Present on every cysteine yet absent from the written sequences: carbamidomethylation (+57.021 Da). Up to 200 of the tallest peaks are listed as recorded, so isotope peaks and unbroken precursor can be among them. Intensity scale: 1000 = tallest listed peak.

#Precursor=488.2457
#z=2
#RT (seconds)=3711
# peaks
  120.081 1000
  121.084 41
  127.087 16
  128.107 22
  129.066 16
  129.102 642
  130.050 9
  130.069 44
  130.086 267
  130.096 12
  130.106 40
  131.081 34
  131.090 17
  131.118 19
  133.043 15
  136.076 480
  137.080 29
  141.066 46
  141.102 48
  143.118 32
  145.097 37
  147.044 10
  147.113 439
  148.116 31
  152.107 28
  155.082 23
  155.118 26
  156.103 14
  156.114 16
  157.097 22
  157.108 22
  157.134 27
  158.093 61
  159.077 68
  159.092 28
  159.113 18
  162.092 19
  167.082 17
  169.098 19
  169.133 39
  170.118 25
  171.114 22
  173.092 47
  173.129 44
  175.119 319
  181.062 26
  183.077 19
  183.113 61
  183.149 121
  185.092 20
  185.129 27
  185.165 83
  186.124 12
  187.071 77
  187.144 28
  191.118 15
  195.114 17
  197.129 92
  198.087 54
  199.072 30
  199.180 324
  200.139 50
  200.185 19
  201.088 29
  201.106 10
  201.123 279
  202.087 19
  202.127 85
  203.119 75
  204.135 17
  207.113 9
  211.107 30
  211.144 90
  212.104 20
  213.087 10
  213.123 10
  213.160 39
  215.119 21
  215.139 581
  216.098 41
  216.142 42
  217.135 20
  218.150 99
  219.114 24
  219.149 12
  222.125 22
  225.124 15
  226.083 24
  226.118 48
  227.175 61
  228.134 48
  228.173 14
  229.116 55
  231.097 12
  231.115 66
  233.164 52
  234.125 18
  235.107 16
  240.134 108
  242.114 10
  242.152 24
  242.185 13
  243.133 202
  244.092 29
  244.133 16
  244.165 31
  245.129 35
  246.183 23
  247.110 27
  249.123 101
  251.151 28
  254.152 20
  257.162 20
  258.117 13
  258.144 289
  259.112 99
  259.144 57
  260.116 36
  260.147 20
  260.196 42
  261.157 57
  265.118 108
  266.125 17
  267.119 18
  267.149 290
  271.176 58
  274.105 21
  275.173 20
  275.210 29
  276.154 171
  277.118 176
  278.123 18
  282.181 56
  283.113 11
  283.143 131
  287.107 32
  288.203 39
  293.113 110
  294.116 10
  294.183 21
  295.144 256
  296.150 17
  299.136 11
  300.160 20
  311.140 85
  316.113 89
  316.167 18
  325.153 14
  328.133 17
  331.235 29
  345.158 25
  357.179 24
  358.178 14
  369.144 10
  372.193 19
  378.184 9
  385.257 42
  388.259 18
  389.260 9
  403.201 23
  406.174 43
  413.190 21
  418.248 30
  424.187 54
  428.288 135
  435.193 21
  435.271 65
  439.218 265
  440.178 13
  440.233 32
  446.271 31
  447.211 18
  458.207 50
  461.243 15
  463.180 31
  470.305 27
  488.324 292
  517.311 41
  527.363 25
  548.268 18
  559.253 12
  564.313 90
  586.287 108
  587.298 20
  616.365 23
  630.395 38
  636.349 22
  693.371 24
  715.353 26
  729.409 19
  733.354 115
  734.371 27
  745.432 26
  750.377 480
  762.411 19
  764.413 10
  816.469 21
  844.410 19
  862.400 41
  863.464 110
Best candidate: LEFFYEK
Certainty: confident
Lower-ranked matches: none
Calculated monoisotopic mass: 974.4749 Da; Error: +2.0 ppm; Share of listed intensity explained: 37%; Backbone bonds with an ion: 6 of 6; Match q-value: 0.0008; Precursor neutral mass: 974.477 Da; Order taken from the database: none
What each peak is: 120.081 [imm F]; 121.084 [imm F isotope]; 129.102 [y1-H2O]; 130.086 [y1-NH3]; 136.076 [imm Y]; 137.080 [imm Y isotope]; 147.113 [y1]; 148.116 [y1 isotope]; 215.139 [a2]; 216.142 [a2 isotope]; 225.124 [b2-H2O]; 243.133 [b2]; 258.144 [y2-H2O]; 276.154 [y2]; 372.193 [b3-H2O]; 406.174 [internal EFF-H2O]; 424.187 [internal EFF]; 439.218 [y3]; 440.178 [internal FYE]; 458.207 [internal FFY]; 586.287 [y4]; 733.354 [y5]; 862.400 [y6]
Another precursor seems to contribute: IIGEEFIR (2+), giving 175.119 [y1]; 227.175 [b2]; 288.203 [y2]; 435.271 [y3]; 564.313 [y4]; 750.377 [y6]; 863.464 [y7]

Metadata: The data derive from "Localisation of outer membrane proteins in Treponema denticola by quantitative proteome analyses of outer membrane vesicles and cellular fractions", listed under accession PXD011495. Species sampled: Treponema denticola ATCC 35405. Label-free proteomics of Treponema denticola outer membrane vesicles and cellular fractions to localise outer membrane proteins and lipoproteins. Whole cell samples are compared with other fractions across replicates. Sample details: strain: ATCC 35405. The sample was digested using trypsin. MS/MS acquired on Q Exactive.